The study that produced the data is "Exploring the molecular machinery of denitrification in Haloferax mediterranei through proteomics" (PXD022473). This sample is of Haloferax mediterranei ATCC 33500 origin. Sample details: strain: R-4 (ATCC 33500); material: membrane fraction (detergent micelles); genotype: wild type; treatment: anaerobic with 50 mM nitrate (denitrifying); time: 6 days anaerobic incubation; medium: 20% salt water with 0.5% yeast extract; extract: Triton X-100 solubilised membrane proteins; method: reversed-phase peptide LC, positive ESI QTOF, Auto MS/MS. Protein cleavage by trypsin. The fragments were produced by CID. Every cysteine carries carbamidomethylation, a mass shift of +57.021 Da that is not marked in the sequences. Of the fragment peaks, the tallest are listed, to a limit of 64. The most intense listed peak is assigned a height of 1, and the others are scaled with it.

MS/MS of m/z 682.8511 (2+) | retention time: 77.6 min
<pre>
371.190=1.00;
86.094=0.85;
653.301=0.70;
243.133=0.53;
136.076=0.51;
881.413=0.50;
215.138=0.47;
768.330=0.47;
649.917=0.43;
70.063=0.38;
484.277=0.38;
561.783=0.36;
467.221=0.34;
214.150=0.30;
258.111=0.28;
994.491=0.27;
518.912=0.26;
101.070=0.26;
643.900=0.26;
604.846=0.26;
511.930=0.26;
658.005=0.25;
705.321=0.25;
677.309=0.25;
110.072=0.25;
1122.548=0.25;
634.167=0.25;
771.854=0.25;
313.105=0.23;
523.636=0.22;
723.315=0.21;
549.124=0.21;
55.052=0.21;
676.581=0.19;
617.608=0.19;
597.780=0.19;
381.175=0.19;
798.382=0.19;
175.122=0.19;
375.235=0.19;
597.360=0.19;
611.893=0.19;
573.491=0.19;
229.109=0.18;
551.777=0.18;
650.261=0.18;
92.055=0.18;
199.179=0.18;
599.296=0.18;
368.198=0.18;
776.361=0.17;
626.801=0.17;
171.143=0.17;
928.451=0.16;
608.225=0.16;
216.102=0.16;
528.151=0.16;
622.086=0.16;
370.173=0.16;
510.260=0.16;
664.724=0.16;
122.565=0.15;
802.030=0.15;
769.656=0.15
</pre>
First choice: LEQILDWYER
Confidence: very strong, 99%
Modifications: none
Elemental formula: C63H93N15O19
Error: +7.6 ppm
Bond coverage: 7 of 9
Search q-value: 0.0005
Species: Haloferax mediterranei
Fragment matches: 86.094 (L/I immonium), 101.070 (Q immonium), 136.076 (Y immonium), 175.122 (y1), 215.138 (a2), 243.133 (b2), 371.190 (b3), 467.221 (y3), 484.277 (b4), 561.783 (y8++), 597.360 (b5), 653.301 (y4), 768.330 (y5), 881.413 (y6), 994.491 (y7), 1122.548 (y8)